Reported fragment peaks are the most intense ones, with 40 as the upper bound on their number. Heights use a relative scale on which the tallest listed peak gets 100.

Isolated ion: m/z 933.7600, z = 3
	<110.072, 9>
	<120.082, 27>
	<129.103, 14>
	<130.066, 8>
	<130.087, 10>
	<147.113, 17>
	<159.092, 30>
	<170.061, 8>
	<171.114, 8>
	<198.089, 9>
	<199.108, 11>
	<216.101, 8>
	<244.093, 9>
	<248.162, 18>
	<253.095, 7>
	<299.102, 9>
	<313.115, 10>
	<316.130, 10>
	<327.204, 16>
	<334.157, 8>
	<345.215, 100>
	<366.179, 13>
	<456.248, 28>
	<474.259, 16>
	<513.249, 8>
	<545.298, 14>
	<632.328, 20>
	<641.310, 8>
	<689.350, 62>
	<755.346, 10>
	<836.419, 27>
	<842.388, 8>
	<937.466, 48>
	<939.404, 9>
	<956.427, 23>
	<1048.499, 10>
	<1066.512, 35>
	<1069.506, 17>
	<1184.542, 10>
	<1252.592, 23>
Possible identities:
1. LDHFQNSNIDQ(deam)SFWETFGSAEPTK, 65%
2. LDHFQNSNIDQSFWETFGSAEPTK with an M+1 precursor, 35%
Deamidation and a 13C precursor both add about 1 Da.
Source protein: ADP-ribosylation factor GTPase-activating protein 1 (ARFGAP1, Q8N6T3); Residues: 316-339
Ions assigned for the first candidate:
345.215	y3
689.350	y7
937.466	y9
1066.512	y10
159.092	W immonium
456.248	y4-H2O
120.082	F immonium
836.419	y8
1252.592	y11
956.427	b8
632.328	y6
248.162	y2
147.113	y1
1069.506	b9
327.204	y3-H2O
474.259	y4
129.103	y1-H2O
545.298	y5
366.179	b3
199.108	PT internal
130.087	y1-NH3
316.130	WE internal
755.346	b6
1184.542	b10
1048.499	y10-H2O
939.404	b8-NH3
110.072	H immonium
198.089	GSA-H2O internal
842.388	b7
216.101	GSA internal
641.310	b5
513.249	b4
171.114	PT-CO internal
334.157	FW internal
253.095	DH internal

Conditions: The biological source of the sample is Homo sapiens. The fragments were produced by HCD.